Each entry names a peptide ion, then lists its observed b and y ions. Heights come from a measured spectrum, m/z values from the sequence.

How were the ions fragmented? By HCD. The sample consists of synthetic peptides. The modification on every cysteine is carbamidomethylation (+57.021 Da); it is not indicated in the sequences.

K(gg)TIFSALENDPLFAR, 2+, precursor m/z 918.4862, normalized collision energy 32
175.119 7 "y1"
246.156 6 "y2"
344.193 11 "b2"
393.224 5 "y3"
457.277 20 "b3"
603.361 100 "y5"
691.377 4 "b5"
718.388 5 "y6"
762.414 5 "b6"
832.431 12 "y7"
875.499 3 "b7"
961.474 22 "y8"
1004.541 2 "b8"
1074.558 23 "y9"
1145.595 25 "y10"
1232.627 45 "y11"
1233.611 21 "b10"
1379.695 44 "y12"
1492.779 25 "y13"
1593.827 9 "y14"

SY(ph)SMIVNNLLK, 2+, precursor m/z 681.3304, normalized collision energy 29
147.113 12 "y1"
260.197 14 "y2"
331.069 78 "b2"
373.281 2 "y3"
418.101 59 "b3"
487.324 8 "y4"
549.141 33 "b4"
601.367 42 "y5"
662.226 12 "b5"
700.435 100 "y6"
813.519 67 "y7"
944.560 29 "y8"
989.380 4 "b8"
1031.592 96 "y9"
1102.464 2 "b9"
1215.548 1 "b10"
1274.621 2 "y10"

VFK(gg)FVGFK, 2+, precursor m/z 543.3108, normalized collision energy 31
147.113 16 "y1"
247.144 16 "b2"
294.181 8 "y2"
351.203 36 "y3"
420.242 7 "y6++"
450.271 22 "y4"
489.282 28 "b3"
493.777 60 "y7++"
597.340 55 "y5"
636.350 7 "b4"
735.419 5 "b5"
792.440 2 "b6"
839.477 100 "y6"
939.509 3 "b7"
986.546 49 "y7"

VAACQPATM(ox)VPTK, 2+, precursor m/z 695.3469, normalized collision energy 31
147.113 6 "y1"
171.113 19 "b2"
242.150 11 "b3"
248.160 2 "y2"
345.213 24 "y3"
402.181 8 "b4"
430.731 4 "y8++"
444.282 4 "y4"
530.239 8 "b5"
574.776 4 "y10++"
591.317 3 "y5"
610.294 2 "y11++"
627.292 2 "b6"
645.813 1 "y12++"
692.365 7 "y6"
763.402 6 "y7"
860.455 100 "y8"
988.513 9 "y9"
1148.544 5 "y10"
1219.581 4 "y11"

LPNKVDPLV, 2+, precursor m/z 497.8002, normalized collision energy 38
118.086 54 "y1"
211.144 66 "b2"
231.170 23 "y2"
325.187 52 "b3"
328.223 39 "y3"
334.192 18 "b6++"
382.719 66 "b7++"
439.261 59 "b8++"
441.258 18 "y8++"
443.250 11 "y4"
453.282 23 "b4"
552.350 34 "b5"
667.377 100 "b6"
670.413 10 "y6"
764.430 59 "b7"
784.456 21 "y7"
877.514 7 "b8"
881.509 18 "y8"

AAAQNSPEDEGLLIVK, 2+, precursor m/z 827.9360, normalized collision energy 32
143.081 33 "b2"
147.113 16 "y1"
214.119 20 "b3"
246.181 28 "y2"
342.177 12 "b4"
359.265 16 "y3"
456.220 7 "b5"
472.349 21 "y4"
543.252 9 "b6"
556.814 17 "y10++"
585.433 4 "y5"
600.330 3 "y11++"
642.455 15 "y6"
771.497 16 "y7"
886.524 12 "y8"
1015.567 7 "y9"
1070.438 2 "b11"
1112.620 100 "y10"
1183.523 2 "b12"
1199.652 36 "y11"
1313.695 32 "y12"

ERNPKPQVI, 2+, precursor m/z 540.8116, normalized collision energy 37
132.102 8 "y1"
231.170 11 "y2"
286.151 19 "b2"
341.218 4 "y6++"
361.701 12 "b6++"
400.194 36 "b3"
425.730 14 "b7++"
456.282 21 "y4"
475.264 17 "b8++"
476.290 4 "y8++"
497.247 9 "b4"
625.342 100 "b5"
681.429 3 "y6"
722.394 3 "b6"
850.453 16 "b7"